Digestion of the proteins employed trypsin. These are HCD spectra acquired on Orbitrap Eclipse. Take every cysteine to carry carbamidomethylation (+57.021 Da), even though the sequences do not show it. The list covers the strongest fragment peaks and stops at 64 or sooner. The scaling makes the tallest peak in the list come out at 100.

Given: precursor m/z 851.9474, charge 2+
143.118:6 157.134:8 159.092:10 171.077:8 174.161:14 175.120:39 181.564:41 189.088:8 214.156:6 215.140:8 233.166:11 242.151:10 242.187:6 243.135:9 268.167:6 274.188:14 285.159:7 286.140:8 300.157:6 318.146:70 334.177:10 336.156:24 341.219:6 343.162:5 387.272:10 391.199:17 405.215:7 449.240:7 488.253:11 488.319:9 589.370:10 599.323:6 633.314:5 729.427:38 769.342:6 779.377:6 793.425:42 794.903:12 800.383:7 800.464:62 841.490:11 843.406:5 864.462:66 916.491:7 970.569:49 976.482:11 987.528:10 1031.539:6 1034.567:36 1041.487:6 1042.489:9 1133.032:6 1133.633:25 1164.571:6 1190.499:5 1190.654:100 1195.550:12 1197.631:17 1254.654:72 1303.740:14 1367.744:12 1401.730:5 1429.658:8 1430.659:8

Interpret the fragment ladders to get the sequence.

The precursor sits at m/z 851.9474 with charge 2+, so the neutral mass is 1701.880 Da.

y ions in order from the C-terminus, measured from water plus a proton (19.018):
y1 175.120: +156.102 = R
y2 274.188: +99.068 = V
y3 387.272: +113.084 = L/I
y4 488.319: +101.047 = T
y5 589.370: +101.051 = T
y7 793.425: +204.055 = a gap (could be G + M(+15.99), in either order)
y8 864.462: +71.037 = A
y? 1034.567: +170.105 = a gap (could be A + V, or G + L/I, in either order)
y? 1197.631: +163.064 = Y
y? 1254.654: +57.023 = G
y? 1367.744: +113.090 = L/I
From the last y ion to the whole peptide (MH+): 335.14 = an unresolved gap

b series (read from the N-terminus; start 1.007, a proton):
b2 189.088: +188.081 = a gap (could be G + M, or S + T, in either order)
b3 336.156: +147.068 = F
b4 449.240: +113.084 = L/I

That gives <188.081>FLGY<170.105>A<204.055>TTLVR; these steps do not settle the rest. L is written for L/I.

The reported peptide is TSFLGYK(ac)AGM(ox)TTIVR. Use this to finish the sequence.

TS accounts for the 188.081 gap (calc. 188.080).
K(ac) accounts for the 170.105 gap (calc. 170.106).
GM(ox) accounts for the 204.055 gap (calc. 204.057).
Its calculated mass is 1701.876 Da, and the precursor gives 1701.880.

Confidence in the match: 99%
Peak annotations: 175.120 (y1) | 274.188 (y2) | 387.272 (y3) | 488.319 (y4) | 589.370 (y5) | 793.425 (y7) | 864.462 (y8) | 1034.567 (y9) | 1197.631 (y10) | 599.323 (y10²⁺) | 1254.654 (y11) | 1367.744 (y12) | 189.088 (b2) | 336.156 (b3) | 449.240 (b4) | 729.427 (y7-CH4SO) | 800.464 (y8-CH4SO) | 970.569 (y9-CH4SO) | 1133.633 (y10-CH4SO) | 1190.654 (y11-CH4SO) | 1303.740 (y12-CH4SO) | 171.077 (b2-H2O) | 318.146 (b3-H2O) | 488.253 (b5-H2O) | 214.156 (int. K(ac)A-CO) | 215.140 (int. TI) | 242.151 (int. K(ac)A) | 334.177 (int. YK(ac)) | 391.199 (int. GYK(ac)) | 405.215 (int. YK(ac)A) | 143.118 (immonium K(ac))